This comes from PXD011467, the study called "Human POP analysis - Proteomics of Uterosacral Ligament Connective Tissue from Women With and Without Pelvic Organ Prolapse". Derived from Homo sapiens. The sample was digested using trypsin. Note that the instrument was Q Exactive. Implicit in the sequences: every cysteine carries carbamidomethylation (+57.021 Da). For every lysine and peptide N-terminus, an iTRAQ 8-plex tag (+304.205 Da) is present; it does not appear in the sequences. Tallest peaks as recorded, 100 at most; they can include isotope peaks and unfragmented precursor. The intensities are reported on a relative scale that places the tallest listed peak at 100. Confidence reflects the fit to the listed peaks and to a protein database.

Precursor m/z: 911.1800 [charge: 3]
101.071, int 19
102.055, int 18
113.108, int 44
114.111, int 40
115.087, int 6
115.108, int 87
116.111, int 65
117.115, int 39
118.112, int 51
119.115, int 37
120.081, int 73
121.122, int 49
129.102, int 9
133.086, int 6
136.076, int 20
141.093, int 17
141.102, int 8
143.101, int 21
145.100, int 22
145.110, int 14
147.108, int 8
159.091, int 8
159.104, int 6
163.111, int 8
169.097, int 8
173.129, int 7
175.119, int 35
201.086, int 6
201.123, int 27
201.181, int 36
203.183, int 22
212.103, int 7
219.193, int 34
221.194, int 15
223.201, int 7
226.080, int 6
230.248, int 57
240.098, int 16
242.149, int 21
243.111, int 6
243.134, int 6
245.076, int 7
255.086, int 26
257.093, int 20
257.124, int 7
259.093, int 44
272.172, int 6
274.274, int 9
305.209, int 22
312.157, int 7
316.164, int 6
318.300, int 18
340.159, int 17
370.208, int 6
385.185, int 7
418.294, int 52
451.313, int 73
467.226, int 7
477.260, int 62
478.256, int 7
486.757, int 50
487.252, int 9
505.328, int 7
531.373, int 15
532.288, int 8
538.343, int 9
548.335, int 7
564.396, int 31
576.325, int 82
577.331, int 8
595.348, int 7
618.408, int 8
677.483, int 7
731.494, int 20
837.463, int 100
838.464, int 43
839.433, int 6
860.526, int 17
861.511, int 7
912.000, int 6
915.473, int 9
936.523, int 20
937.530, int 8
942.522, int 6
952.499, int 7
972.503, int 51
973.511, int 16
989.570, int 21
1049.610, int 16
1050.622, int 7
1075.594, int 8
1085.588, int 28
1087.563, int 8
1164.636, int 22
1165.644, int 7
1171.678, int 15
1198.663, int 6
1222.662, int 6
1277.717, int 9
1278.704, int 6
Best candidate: GDVPGGQGLLQQLDLVPAFSLFR [strong]
PTMs: only the fixed ones
From protein: Stabilin-1 (STAB1, Q9NY15)
Protein positions: 1123-1145
Precursor neutral mass: 2730.518 Da
Fragment matches:
175.119 y1 +R
837.463 y7
936.523 y8 +V
1049.610 y9 +L
1164.636 y10 +D
1277.717 y11 +L
477.260 b2 +GD
576.325 b3 +V
915.473 b7
972.503 b8 +G
1085.588 b9 +L
1198.663 b10 +L
548.335 a3
212.103 internal PGG
316.164 internal PAF
340.159 internal PGGQ
370.208 internal LQQ
101.071 imm. Q
305.209 tag ion
113.108 reporter
114.111 reporter
115.108 reporter
116.111 reporter
117.115 reporter
118.112 reporter
119.115 reporter
121.122 reporter
577.331 b3 isotope
838.464 y7 isotope
937.530 y8 isotope
973.511 b8 isotope
1050.622 y9 isotope
1165.644 y10 isotope